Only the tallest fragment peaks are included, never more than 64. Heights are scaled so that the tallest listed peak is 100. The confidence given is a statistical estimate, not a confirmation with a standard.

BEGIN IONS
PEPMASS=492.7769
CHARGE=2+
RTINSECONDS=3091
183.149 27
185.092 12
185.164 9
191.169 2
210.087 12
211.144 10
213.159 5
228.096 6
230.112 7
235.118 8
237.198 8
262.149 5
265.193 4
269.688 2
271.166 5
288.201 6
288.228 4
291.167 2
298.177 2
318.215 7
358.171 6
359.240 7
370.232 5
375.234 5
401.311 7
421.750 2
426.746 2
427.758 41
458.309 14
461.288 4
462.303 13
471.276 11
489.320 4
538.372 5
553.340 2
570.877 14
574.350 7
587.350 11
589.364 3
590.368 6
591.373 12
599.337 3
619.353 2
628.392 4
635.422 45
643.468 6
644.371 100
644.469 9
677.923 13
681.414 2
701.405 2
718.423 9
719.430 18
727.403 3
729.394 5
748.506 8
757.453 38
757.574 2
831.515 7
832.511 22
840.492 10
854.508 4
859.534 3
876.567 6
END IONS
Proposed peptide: (carb)-SPLGEVAIR, 99%
PTMs: carbamylation on the N-terminus | Elemental formula: C42H73N13O14 | Calculated monoisotopic mass: 983.5400 Da | Protein: Copine-3 (CPNE3, O75131) | Protein's organism: Homo sapiens | Precursor neutral mass: 983.539 Da | Residues the ladder does not order: I8-R9
Matched peaks: 288.201 y2, 359.240 y3, 458.309 y4, 587.350 y5, 644.371 y6, 757.453 y7, 854.508 y8, 427.758 y8++, 228.096 b2, 210.087 b2-H2O

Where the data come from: Derived from Homo sapiens. Sample details: strain: BT-474; material: cultured breast cancer cells; extract: full proteome, hydrophilic strong anion exchange fractionation; fraction: 5. For digestion, trypsin was used. Spectra were acquired by HCD fragmentation.